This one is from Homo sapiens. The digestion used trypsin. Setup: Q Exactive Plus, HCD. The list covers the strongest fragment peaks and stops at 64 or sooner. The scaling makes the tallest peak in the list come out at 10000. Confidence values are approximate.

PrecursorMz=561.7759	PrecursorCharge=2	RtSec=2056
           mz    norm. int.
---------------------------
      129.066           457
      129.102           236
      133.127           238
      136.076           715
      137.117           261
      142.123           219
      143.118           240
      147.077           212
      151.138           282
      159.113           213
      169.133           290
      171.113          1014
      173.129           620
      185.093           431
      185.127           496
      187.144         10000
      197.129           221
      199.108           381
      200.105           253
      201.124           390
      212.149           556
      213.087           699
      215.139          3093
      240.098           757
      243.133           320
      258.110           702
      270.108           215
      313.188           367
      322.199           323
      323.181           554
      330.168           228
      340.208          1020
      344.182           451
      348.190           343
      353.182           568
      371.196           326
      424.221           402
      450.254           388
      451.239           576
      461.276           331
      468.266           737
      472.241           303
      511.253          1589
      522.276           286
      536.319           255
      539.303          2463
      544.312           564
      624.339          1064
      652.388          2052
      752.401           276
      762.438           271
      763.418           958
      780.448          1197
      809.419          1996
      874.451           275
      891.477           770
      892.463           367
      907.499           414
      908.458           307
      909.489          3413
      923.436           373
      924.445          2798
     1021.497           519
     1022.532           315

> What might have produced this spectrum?
  TPDGQYIYR(+10.01) - 0.99

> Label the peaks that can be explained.
136.076 immonium Y, 171.113 a2, 185.127 y1, 199.108 b2, 270.108 internal PDG, 348.190 y2, 461.276 y3, 511.253 y8(2+), 624.339 y4, 752.401 y5, 809.419 y6, 924.445 y7, 1021.497 y8